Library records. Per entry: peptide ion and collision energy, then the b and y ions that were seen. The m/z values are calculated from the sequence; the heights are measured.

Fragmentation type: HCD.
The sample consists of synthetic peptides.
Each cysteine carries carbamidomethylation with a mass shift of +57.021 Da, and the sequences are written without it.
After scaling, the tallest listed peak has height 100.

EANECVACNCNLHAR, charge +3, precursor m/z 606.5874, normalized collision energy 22
1) 175.119,"1" y(1)
2) 201.087,"5" b(2)
3) 246.156,"1" y(2)
4) 315.130,"2" b(3)
5) 383.215,"1" y(3)
6) 442.711,"8" y(7)^2
7) 444.173,"2" b(4)
8) 522.727,"27" y(8)^2
9) 558.245,"100" y(9)^2
10) 607.779,"55" y(10)^2
11) 687.795,"70" y(11)^2
12) 752.316,"24" y(12)^2
13) 809.338,"30" y(13)^2
14) 844.856,"2" y(14)^2
15) 884.416,"1" y(7)

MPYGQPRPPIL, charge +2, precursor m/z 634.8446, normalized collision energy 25
1) 132.102,"2" y(1)
2) 229.101,"10" b(2)
3) 392.164,"18" b(3)
4) 439.292,"11" y(4)
5) 449.185,"6" b(4)
6) 512.755,"3" b(9)^2
7) 520.798,"5" y(9)^2
8) 569.324,"100" y(10)^2
9) 577.244,"29" b(5)
10) 595.393,"2" y(5)
11) 692.445,"76" y(6)
12) 820.504,"8" y(7)
13) 830.398,"7" b(7)
14) 877.525,"31" y(8)
15) 1040.589,"29" y(9)
16) 1137.641,"13" y(10)

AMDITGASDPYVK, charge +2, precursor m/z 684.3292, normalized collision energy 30
1) 147.113,"7" y(1)
2) 203.085,"26" b(2)
3) 246.181,"8" y(2)
4) 318.112,"100" b(3)
5) 409.245,"2" y(3)
6) 431.196,"5" b(4)
7) 469.235,"3" y(9)^2
8) 506.297,"93" y(4)
9) 532.244,"8" b(5)
10) 621.324,"6" y(5)
11) 660.302,"2" b(7)
12) 708.356,"16" y(6)
13) 779.393,"12" y(7)
14) 836.415,"68" y(8)
15) 937.463,"96" y(9)
16) 1050.547,"13" y(10)
17) 1165.573,"22" y(11)

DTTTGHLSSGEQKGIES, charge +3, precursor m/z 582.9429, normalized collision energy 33
1) 106.050,"53" y(1)
2) 217.082,"100" b(2)
3) 235.092,"9" y(2)
4) 533.293,"16" y(5)
5) 636.315,"11" y(12)^2
6) 661.352,"10" y(6)
7) 664.826,"12" y(13)^2
8) 671.815,"3" b(13)^2
9) 700.326,"15" b(14)^2
10) 715.350,"14" y(14)^2
11) 726.342,"10" b(7)
12) 756.868,"13" b(15)^2
13) 765.873,"37" y(15)^2
14) 790.394,"5" y(7)
15) 813.374,"6" b(8)
16) 821.389,"4" b(16)^2
17) 847.416,"9" y(8)
18) 934.448,"10" y(9)
19) 1021.480,"17" y(10)
20) 1086.470,"4" b(11)
21) 1134.564,"6" y(11)
22) 1214.528,"5" b(12)

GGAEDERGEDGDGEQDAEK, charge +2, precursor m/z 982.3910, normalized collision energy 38
1) 147.113,"52" y(1)
2) 186.087,"16" b(3)
3) 276.155,"30" y(2)
4) 315.130,"15" b(4)
5) 347.193,"58" y(3)
6) 430.157,"13" b(5)
7) 462.219,"36" y(4)
8) 590.278,"16" y(5)
9) 715.301,"15" b(7)
10) 767.816,"22" y(14)^2
11) 776.342,"28" y(7)
12) 891.369,"3" y(8)
13) 901.365,"24" b(9)
14) 948.391,"20" y(9)
15) 1016.392,"100" b(10)
16) 1063.417,"4" y(10)
17) 1073.413,"12" b(11)
18) 1188.440,"74" b(12)
19) 1245.461,"18" b(13)
20) 1249.481,"4" y(12)
21) 1374.504,"28" b(14)
22) 1617.590,"16" b(16)

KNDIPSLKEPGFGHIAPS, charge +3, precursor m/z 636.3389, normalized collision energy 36
1) 106.050,"3" y(1)
2) 203.103,"100" y(2)
3) 243.145,"5" b(2)
4) 274.140,"12" y(3)
5) 358.172,"11" b(3)
6) 441.727,"2" y(9)^2
7) 471.256,"16" b(4)
8) 513.285,"6" b(9)^2
9) 655.341,"5" b(6)
10) 663.856,"2" b(12)^2
11) 692.367,"7" b(13)^2
12) 760.896,"8" b(14)^2
13) 768.425,"7" b(7)
14) 817.438,"2" b(15)^2
15) 852.957,"3" b(16)^2
16) 882.447,"6" y(9)
17) 1025.563,"2" b(9)

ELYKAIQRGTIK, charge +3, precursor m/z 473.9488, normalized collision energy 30
1) 147.113,"48" y(1)
2) 243.134,"18" b(2)
3) 260.197,"11" y(2)
4) 406.197,"2" b(3)
5) 408.259,"11" y(7)^2
6) 418.266,"4" y(4)
7) 443.777,"54" y(8)^2
8) 507.825,"52" y(9)^2
9) 530.301,"2" b(9)^2
10) 574.367,"3" y(5)
11) 589.356,"100" y(10)^2
12) 637.367,"14" b(11)^2
13) 645.898,"13" y(11)^2
14) 702.426,"6" y(6)
15) 815.510,"5" y(7)
16) 886.547,"16" y(8)

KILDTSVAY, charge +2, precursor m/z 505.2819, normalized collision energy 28
1) 182.081,"100" y(1)
2) 253.118,"49" y(2)
3) 352.187,"1" y(3)
4) 355.270,"4" b(3)
5) 470.297,"5" b(4)
6) 571.345,"3" b(5)
7) 658.377,"26" b(6)
8) 757.445,"60" b(7)
9) 828.483,"48" b(8)

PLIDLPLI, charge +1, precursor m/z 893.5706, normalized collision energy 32
1) 211.144,"45" b(2)
2) 245.186,"4" y(2)
3) 324.228,"13" b(3)
4) 342.239,"26" y(3)
5) 439.255,"100" b(4)
6) 455.323,"7" y(4)
7) 552.339,"22" b(5)
8) 649.392,"8" b(6)
9) 762.476,"3" b(7)

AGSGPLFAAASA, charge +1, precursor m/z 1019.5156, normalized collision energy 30
1) 273.119,"16" b(4)
2) 370.172,"12" b(5)
3) 483.256,"59" b(6)
4) 537.267,"18" y(6)
5) 630.325,"100" b(7)
6) 701.362,"66" b(8)
7) 772.399,"63" b(9)
8) 843.436,"35" b(10)